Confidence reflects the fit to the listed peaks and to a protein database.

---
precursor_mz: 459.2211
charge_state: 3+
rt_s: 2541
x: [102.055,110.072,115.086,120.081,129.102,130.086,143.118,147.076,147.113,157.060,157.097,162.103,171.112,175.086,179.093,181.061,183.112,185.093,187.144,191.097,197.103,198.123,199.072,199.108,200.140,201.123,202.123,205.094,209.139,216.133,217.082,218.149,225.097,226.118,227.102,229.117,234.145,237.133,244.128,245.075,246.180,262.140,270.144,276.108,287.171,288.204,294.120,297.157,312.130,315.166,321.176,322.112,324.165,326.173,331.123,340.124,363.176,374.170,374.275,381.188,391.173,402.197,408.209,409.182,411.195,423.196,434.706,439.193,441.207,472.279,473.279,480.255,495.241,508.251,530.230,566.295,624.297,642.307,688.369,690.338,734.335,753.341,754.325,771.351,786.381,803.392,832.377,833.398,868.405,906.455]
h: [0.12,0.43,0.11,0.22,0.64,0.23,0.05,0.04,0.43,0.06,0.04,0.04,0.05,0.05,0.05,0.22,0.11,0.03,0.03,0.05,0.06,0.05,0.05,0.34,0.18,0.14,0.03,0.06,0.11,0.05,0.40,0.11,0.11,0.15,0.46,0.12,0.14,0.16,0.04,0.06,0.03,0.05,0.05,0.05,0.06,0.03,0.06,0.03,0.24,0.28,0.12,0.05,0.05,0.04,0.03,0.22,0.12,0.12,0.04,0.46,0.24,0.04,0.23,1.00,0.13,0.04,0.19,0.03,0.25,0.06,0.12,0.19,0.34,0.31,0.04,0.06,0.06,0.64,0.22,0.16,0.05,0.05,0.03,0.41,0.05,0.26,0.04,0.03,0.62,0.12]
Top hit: PSSHVPEFSSSSK (99%)
PTMs: none; Elemental formula: C59H90N16O22; Monoisotopic mass: 1374.6416 Da; Error: -0.1 ppm; Bonds covered: 10 of 12; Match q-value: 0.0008; Precursor neutral mass: 1374.641 Da
Fragment assignments: 147.11 is y1+, 234.15 is y2+, 321.18 is y3+, 408.21 is y4+, 495.24 is y5+, 642.31 is y6+, 771.35 is y7+, 868.41 is y8+, 434.71 is y8++, 185.09 is b2+, 409.18 is b4+, 205.09 is b4++, 508.25 is b5+, 441.21 is b8++, 129.10 is y1-H2O+, 130.09 is y1-NH3+, 216.13 is y2-H2O+, 624.30 is y6-H2O+, 753.34 is y7-H2O+, 754.33 is y7-NH3+, 391.17 is b4-H2O+, 157.10 is a2+, 244.13 is a3+, 381.19 is a4+, 480.26 is a5+, 197.10 is int SH-CO, 199.11 is int PE-CO, 209.14 is int HV-CO, 225.10 is int SH, 227.10 is int PE, 237.13 is int HV, 294.12 is int SSH-H2O, 312.13 is int SSH, 324.17 is int SHV, 326.17 is int VPE, 374.17 is int PEF, 102.06 is immonium E, 110.07 is immonium H, 120.08 is immonium F

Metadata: The peptides result from digestion with trypsin. These spectra were measured on Q Exactive Plus.